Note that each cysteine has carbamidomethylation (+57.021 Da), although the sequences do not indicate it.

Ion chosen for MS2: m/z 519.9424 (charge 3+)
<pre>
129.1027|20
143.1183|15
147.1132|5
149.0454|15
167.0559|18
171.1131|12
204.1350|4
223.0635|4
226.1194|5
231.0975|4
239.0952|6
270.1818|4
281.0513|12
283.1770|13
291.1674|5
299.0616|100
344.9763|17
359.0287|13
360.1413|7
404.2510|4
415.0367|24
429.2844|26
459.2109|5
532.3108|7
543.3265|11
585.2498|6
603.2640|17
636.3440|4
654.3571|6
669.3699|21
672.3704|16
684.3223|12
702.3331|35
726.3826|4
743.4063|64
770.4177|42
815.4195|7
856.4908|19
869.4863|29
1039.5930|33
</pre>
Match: DKTEEVIAENPGKK
Est. probability: 0.99
Mods: none
Chemical formula: C66H112N18O25
Error: +0.5 ppm
Neutral mass: 1556.805 Da
Labelled peaks:
y(1)-H2O 129.1027
y(1) 147.1132
b(2)-H2O 226.1194
int(PGK) 283.1770
int(TEE) 360.1413
y(4) 429.2844
int(TEEV) 459.2109
y(5) 543.3265
b(5)-H2O 585.2498
b(5) 603.2640
y(6)-H2O 654.3571
y(6) 672.3704
b(6)-H2O 684.3223
b(6) 702.3331
y(7)-NH3 726.3826
y(7) 743.4063
b(7) 815.4195
y(8) 856.4908

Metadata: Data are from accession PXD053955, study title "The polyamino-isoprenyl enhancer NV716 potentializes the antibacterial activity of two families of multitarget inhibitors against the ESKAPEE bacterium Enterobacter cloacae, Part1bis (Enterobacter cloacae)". Sample source (organism): Enterobacter cloacae. Conditions of this sample: strain: ATCC 23355; material: cell lysate; extract: streptavidin enrichment of click-labelled proteins. Digest: trypsin. Instrument used: Q Exactive Plus. Where isotope peaks gave a fragment's charge, it was converted to its singly charged m/z.